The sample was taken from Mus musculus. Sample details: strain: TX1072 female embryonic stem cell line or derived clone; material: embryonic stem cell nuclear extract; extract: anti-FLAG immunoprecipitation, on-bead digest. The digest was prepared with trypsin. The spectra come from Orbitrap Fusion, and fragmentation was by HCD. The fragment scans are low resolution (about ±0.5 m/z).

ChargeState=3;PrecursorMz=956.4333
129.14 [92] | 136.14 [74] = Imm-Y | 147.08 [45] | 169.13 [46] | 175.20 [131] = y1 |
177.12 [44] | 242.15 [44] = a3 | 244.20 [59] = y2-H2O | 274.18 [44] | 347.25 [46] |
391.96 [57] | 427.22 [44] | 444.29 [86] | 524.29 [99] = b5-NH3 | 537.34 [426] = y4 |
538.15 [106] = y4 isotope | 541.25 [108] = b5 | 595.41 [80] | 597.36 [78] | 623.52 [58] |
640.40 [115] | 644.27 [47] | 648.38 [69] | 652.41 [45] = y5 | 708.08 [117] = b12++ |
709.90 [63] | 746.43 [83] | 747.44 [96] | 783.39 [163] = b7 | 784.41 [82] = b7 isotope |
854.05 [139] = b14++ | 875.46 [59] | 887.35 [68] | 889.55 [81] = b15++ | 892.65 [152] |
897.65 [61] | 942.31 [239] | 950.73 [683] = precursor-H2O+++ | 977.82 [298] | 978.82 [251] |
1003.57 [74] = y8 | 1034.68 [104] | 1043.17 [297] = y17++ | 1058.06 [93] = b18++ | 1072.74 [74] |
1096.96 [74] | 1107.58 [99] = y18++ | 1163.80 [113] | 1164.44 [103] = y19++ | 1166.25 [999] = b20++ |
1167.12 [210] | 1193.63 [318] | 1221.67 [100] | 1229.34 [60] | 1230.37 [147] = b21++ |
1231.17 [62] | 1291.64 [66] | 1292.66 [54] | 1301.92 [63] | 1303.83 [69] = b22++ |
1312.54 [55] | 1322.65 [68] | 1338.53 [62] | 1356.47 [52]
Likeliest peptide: [-17.0265]-QASRDLEQPSYRYEASSYTDQFSR
P(correct): 0.99
Monoisotopic mass: 2866.2794 Da | Error: -0.5 ppm | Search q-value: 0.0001 | Source protein: Netrin receptor UNC5 (Tjp1, Q91YW2) | Location: 41-64 | Neutral mass: 2866.278 Da